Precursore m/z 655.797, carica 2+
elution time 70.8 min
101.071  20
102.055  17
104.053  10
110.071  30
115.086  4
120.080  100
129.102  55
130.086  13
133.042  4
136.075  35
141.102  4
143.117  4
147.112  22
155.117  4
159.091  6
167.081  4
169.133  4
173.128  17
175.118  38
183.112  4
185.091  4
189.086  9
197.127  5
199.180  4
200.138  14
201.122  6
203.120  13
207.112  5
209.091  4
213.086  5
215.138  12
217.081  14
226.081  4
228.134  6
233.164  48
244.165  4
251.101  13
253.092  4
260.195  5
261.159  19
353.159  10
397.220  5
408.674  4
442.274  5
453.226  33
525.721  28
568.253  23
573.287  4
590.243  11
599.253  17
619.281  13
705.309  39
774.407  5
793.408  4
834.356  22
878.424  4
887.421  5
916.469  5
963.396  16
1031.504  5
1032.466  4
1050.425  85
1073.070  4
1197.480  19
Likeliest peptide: IFSEEHDMFR (high)
Modifications: none | Elemental formula: C58H83N15O18S | Calculated monoisotopic mass: 1309.5761 Da | Backbone bonds with an ion: 8 of 9 | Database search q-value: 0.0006 | Observed mass: 1309.579 Da | Order taken from the database: M8-F9
Fragment matches: 120.080 immonium F; 1050.425 y8; 233.164 a2; 705.309 y5; 175.118 y1; 453.226 y3; 110.071 immonium H; 525.721 y8++; 568.253 y4; 834.356 y6; 261.159 b2; 599.253 y9++; 102.055 immonium E; 963.396 y7; 217.081 int SE; 590.243 y9-H2O++; 353.159 y5++; 104.053 immonium M; 189.086 int SE-CO; 408.674 y6-H2O++; 253.092 int HD

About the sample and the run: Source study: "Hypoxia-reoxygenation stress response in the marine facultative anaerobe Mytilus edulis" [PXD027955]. Sample from Mytilus edulis. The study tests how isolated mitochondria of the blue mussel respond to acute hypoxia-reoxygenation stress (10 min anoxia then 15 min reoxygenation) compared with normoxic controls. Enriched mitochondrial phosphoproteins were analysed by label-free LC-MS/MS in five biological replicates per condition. Experimental condition: material: digestive gland mitochondria; extract: phosphoprotein enrichment; treatment: normoxic control. The digesting enzyme was trypsin. Recorded on Q Exactive.